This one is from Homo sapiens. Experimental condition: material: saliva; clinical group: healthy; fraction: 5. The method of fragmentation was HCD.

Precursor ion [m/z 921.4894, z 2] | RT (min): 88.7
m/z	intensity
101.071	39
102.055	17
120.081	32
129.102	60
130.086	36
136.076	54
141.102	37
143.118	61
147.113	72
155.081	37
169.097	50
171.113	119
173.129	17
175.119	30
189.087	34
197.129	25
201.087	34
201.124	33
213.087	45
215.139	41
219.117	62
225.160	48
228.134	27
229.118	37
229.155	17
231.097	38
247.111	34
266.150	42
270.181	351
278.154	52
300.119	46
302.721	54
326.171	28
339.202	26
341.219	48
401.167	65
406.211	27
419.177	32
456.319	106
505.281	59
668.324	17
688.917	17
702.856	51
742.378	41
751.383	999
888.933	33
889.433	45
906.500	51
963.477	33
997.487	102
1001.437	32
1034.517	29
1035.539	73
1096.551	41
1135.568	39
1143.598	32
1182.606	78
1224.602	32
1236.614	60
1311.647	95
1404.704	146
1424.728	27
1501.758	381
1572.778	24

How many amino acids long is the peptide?
18 residues.

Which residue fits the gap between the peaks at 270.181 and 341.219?
gap=71.038; residue=alanine (A); residue mass=71.037

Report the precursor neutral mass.
The expression (m/z − 1.00728) × 2 evaluates to 1840.964 Da.

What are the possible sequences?
GLVAPPATTAETLDVQMK [confident]

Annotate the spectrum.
{"Imm-Q": 101.07, "Imm-E": 102.06, "y1-H2O": 129.10, "y1-NH3": 130.09, "internal AP-CO": 141.10, "a2": 143.12, "y1": 147.11, "internal AP": 169.10, "b2": 171.11, "internal TL-H2O": 197.13, "internal AE": 201.09, "internal LD-CO": 201.12, "internal ET-H2O": 213.09, "internal TL": 215.14, "internal VQ": 228.13, "internal LD": 229.12, "internal ET": 231.10, "internal APP": 266.15, "b3": 270.18, "y2": 278.15, "b4": 341.22, "y3": 406.21, "y4": 505.28, "y13++": 702.86, "y14-H2O++": 742.38, "y14++": 751.38, "y8": 963.48, "y9": 1034.52, "y10": 1135.57, "y11": 1236.61, "y13": 1404.70, "y14": 1501.76}